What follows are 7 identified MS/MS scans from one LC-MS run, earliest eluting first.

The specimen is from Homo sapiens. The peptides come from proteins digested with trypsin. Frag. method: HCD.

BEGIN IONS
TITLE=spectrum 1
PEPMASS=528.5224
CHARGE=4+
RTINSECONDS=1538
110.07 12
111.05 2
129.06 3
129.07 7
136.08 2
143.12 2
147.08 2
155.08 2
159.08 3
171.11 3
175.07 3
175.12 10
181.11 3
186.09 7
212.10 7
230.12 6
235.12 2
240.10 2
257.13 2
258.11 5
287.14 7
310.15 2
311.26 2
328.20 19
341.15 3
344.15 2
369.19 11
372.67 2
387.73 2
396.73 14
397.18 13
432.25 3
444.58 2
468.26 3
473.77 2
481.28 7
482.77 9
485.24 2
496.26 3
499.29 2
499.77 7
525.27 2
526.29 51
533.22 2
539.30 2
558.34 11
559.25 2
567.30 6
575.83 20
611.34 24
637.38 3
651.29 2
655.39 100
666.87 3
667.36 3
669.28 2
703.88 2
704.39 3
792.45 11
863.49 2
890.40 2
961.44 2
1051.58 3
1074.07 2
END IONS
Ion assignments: 175.12 y1 +R, 558.34 y5, 655.39 y6 +P, 328.20 y6^2+, 792.45 y7 +H, 396.73 y7^2+, 863.49 y8 +A, 432.25 y8^2+, 482.77 y9^2+ +T, 1051.58 y10 +S, 526.29 y10^2+, 575.83 y11^2+ +V, 611.34 y12^2+ +A, 703.88 y14^2+ +GQ, 175.07 b2 +SS, 533.22 b5 +TQE, 890.40 b9, 961.44 b10 +A, 637.38 y6-18, 387.73 y7-18^2+, 473.77 y9-18^2+, 258.11 b3-18, 147.08 a2, 143.12 int(AV-28), 159.08 int(TG), 171.11 int(AV), 186.09 int(GQ), 212.10 int(TQ-18), 230.12 int(TQ), 235.12 int(HP), 257.13 int(GQA), 287.14 int(TGQ), 397.18 int(STAH), 481.28 int(PPTGK), 110.07 immonium H
Putative peptide: SSTQEATGQAVSTAHPPTGKR - 99%

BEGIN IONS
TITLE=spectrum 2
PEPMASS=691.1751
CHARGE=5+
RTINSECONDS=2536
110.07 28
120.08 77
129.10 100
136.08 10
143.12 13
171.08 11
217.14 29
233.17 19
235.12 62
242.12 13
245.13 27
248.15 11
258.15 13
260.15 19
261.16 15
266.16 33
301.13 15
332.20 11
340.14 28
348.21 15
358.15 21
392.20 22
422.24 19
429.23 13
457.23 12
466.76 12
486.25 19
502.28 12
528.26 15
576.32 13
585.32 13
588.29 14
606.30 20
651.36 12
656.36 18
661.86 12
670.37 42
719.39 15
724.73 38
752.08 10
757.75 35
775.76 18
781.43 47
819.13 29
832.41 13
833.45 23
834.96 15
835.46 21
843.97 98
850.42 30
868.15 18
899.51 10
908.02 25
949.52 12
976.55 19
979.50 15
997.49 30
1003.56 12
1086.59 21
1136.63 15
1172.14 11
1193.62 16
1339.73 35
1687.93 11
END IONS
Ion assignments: 422.24 y3 +FQK, 1339.73 y10, 670.37 y10^2+, 843.97 y13^2+ +PHI, 908.02 y14^2+ +K, 976.55 y15^2+ +H, 651.36 y15^3+, 1086.59 y17^2+ +GY, 724.73 y17^3+, 757.75 y18^3+ +V, 781.43 y19^3+ +A, 819.13 y20^3+ +L, 868.15 y21^3+ +F, 949.52 y23^3+ +PF, 260.15 b2 +MK, 606.30 b6, 850.42 b8 +PF, 997.49 b9 +F, 129.10 y1-18, 258.15 y2-17, 661.86 y10-17^2+, 834.96 y13-18^2+, 835.46 y13-17^2+, 899.51 y14-17^2+, 588.29 b6-18, 832.41 b8-18, 217.14 int(PF-28), 233.17 int(FL-28), 235.12 int(PH), 245.13 int(PF), 261.16 int(FL), 266.16 int(HK), 301.13 int(YH), 332.20 int(FLA), 348.21 int(PHI), 358.15 int(GYH), 392.20 int(PFF), 429.23 int(YHK), 457.23 int(VGYH), 486.25 int(GYHK), 576.32 int(PFFLA), 110.07 immonium H, 120.08 immonium F, 136.08 immonium Y
Putative peptide: MKTSASPFFLAVGYHKPHIPFRYPKEFQK - 90%

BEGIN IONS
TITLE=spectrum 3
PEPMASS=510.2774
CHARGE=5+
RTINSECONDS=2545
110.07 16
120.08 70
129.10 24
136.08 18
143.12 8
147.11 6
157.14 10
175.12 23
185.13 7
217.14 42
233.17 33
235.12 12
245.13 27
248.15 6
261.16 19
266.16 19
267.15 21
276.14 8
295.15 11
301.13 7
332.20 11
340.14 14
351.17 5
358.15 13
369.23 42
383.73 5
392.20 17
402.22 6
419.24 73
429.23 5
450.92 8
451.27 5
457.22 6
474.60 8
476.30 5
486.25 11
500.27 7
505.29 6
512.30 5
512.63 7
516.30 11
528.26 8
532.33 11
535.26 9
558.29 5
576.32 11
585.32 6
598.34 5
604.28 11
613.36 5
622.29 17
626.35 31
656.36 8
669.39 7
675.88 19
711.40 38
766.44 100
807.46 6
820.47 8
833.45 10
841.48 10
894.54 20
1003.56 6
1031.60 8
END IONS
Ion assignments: 175.12 y1 +R, 419.24 y3 +PF, 532.33 y4 +I, 669.39 y5 +H, 766.44 y6 +P, 383.73 y6^2+, 894.54 y7 +K, 1031.60 y8 +H, 516.30 y8^2+, 626.35 y10^2+ +GY, 675.88 y11^2+ +V, 450.92 y11^3+, 711.40 y12^2+ +A, 474.60 y12^3+, 512.30 y13^3+ +L, 841.48 y14^2+ +F, 276.14 b2 +M(ox)K, 535.26 b5 +TSA, 622.29 b6 +S, 402.22 y3-17, 604.28 b6-18, 351.17 b7-18^2+, 157.14 int(LA-28), 185.13 int(LA), 217.14 int(PF-28), 233.17 int(FL-28), 235.12 int(PH), 245.13 int(PF), 261.16 int(FL), 266.16 int(HK), 267.15 int(FF-28), 295.15 int(FF), 301.13 int(YH), 332.20 int(FLA), 358.15 int(GYH), 392.20 int(PFF), 429.23 int(YHK), 457.22 int(VGYH), 476.30 int(KPHI), 486.25 int(GYHK), 505.29 int(PFFL), 576.32 int(PFFLA), 110.07 immonium H, 120.08 immonium F, 136.08 immonium Y, 512.63 y13^3+ 13C
Putative peptide: M(ox)KTSASPFFLAVGYHKPHIPFR - 99%

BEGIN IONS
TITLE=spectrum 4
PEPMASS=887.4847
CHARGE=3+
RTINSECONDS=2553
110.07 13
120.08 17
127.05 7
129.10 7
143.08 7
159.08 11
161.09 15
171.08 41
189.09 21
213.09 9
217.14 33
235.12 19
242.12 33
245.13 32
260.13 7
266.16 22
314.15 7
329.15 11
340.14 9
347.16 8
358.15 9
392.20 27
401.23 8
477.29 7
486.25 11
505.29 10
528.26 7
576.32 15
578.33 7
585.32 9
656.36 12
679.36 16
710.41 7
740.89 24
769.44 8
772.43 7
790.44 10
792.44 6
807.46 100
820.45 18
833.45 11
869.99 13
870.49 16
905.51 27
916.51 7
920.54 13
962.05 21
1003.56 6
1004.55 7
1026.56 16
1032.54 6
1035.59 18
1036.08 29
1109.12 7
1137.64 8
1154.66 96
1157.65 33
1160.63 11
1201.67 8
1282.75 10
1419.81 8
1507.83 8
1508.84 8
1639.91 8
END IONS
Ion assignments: 710.41 y5, 807.46 y6 +P, 920.54 y7 +I, 1154.66 y9 +PH, 1282.75 y10 +K, 1419.81 y11 +H, 1639.91 y13 +GY, 820.45 y13^2+, 869.99 y14^2+ +V, 905.51 y15^2+ +A, 962.05 y16^2+ +L, 1035.59 y17^2+ +F, 1109.12 y18^2+ +F, 1157.65 y19^2+ +P, 189.09 b2 +TS, 260.13 b3 +A, 347.16 b4 +S, 129.10 y1-18, 790.44 y6-17, 1137.64 y9-17, 171.08 b2-18, 242.12 b3-18, 329.15 b4-18, 161.09 a2, 159.08 int(SA), 217.14 int(PF-28), 235.12 int(PH), 245.13 int(PF), 266.16 int(HK), 358.15 int(GYH), 392.20 int(PFF), 401.23 int(PFR), 486.25 int(GYHK), 505.29 int(PFFL), 576.32 int(PFFLA), 110.07 immonium H, 120.08 immonium F, 870.49 y14^2+ 13C, 1036.08 y17^2+ 13C
Putative peptide: TSASPFFLAVGYHKPHIPFRYPK - 99%

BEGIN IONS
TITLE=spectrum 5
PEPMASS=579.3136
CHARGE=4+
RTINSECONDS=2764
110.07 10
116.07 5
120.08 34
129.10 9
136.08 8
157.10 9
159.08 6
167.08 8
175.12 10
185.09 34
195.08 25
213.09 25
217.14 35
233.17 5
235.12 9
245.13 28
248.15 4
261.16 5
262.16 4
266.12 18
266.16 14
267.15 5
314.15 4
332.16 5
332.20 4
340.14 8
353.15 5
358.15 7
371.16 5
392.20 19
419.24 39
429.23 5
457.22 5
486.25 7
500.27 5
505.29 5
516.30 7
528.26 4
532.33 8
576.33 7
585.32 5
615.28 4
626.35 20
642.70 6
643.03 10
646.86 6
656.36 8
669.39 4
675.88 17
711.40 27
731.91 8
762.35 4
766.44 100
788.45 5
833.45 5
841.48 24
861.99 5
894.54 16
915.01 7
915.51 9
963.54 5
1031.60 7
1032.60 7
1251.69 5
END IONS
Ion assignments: 175.12 y1 +R, 419.24 y3 +PF, 532.33 y4 +I, 669.39 y5 +H, 766.44 y6 +P, 894.54 y7 +K, 1031.60 y8 +H, 516.30 y8^2+, 1251.69 y10 +GY, 626.35 y10^2+, 675.88 y11^2+ +V, 711.40 y12^2+ +A, 841.48 y14^2+ +FL, 915.01 y15^2+ +F, 963.54 y16^2+ +P, 642.70 y16^3+, 213.09 b2-18, 371.16 b4-18, 615.28 b6-18, 762.35 b7-18, 116.07 a1, 129.10 int(VG-28), 157.10 int(VG), 159.08 int(SA), 167.08 int(SP-18), 185.09 int(SP), 217.14 int(PF-28), 233.17 int(FL-28), 235.12 int(PH), 245.13 int(PF), 261.16 int(FL), 266.16 int(HK), 314.15 int(SPF-18), 332.16 int(SPF), 358.15 int(GYH), 392.20 int(PFF), 429.23 int(YHK), 457.22 int(VGYH), 486.25 int(GYHK), 505.29 int(PFFL), 576.33 int(PFFLA), 110.07 immonium H, 120.08 immonium F, 136.08 immonium Y, 643.03 y16^3+ 13C, 915.51 y15^2+ 13C, 1032.60 y8 13C
Putative peptide: (ac)-TSASPFFLAVGYHKPHIPFR - 99%

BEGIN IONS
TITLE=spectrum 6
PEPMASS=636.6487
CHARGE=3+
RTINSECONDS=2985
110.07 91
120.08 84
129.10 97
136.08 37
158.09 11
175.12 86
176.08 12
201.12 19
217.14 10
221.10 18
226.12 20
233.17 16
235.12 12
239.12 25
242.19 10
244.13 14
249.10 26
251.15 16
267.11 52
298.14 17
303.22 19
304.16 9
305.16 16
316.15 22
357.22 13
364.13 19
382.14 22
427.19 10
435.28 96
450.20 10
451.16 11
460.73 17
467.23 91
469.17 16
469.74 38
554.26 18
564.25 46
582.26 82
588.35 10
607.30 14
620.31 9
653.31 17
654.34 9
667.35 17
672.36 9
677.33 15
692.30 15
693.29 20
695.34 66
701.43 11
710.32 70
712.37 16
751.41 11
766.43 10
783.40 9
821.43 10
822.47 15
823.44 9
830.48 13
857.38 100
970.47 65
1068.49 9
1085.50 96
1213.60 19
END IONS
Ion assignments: 175.12 y1 +R, 304.16 y2 +E, 467.23 y3 +Y, 710.32 y5 +QD, 857.38 y6 +F, 970.47 y7 +L, 1085.50 y8 +D, 1213.60 y9 +K, 607.30 y9^2+, 267.11 b2 +HE, 382.14 b3 +D, 469.17 b4 +S, 582.26 b5 +L, 695.34 b6 +L, 823.44 b7 +K, 469.74 b8^2+ +D, 158.09 y1-17, 450.20 y3-17, 692.30 y5-18, 693.29 y5-17, 249.10 b2-18, 364.13 b3-18, 451.16 b4-18, 564.25 b5-18, 677.33 b6-18, 460.73 b8-18^2+, 239.12 a2, 554.26 a5, 667.35 a6, 201.12 int(SL), 242.19 int(LK), 244.13 int(KD), 298.14 int(DSL-18), 316.15 int(DSL), 357.22 int(LKD), 110.07 immonium H, 120.08 immonium F, 136.08 immonium Y
Putative peptide: HEDSLLKDLFQDYER - 99%

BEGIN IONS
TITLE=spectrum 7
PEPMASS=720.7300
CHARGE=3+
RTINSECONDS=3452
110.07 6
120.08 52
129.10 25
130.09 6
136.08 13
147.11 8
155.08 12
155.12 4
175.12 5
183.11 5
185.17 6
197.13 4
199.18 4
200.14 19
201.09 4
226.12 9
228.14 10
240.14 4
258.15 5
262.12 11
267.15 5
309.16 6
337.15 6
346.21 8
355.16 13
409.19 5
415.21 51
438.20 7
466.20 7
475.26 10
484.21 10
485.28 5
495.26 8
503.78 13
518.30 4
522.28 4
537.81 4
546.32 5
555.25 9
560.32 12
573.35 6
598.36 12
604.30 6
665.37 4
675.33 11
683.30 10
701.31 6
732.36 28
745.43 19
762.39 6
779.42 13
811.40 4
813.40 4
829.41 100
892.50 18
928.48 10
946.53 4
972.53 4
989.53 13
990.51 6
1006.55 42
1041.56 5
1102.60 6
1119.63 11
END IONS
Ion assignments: 147.11 y1 +K, 346.21 y3 +AQ, 475.26 y4 +E, 604.30 y5 +E, 675.33 y6 +A, 732.36 y7 +G, 829.41 y8 +P, 415.21 y8^2+, 928.48 y9 +V, 1041.56 y10 +L, 228.14 b2 +NL, 485.28 b4 +KE, 598.36 b5 +I, 745.43 b6 +F, 892.50 b7 +F, 1006.55 b8 +N, 503.78 b8^2+, 1119.63 b9 +I, 560.32 b9^2+, 129.10 y1-18, 130.09 y1-17, 258.15 y2-17, 811.40 y8-18, 989.53 b8-17, 495.26 b8-17^2+, 1102.60 b9-17, 200.14 a2, 155.08 int(PG), 197.13 int(VP), 201.09 int(AE), 226.12 int(PGA), 262.12 int(FN), 355.16 int(PGAE), 484.21 int(PGAEE), 518.30 int(KEIF), 522.28 int(IFFN), 555.25 int(PGAEEA), 120.08 immonium F
Putative peptide: NLKEIFFNILVPGAEEAQK - 90%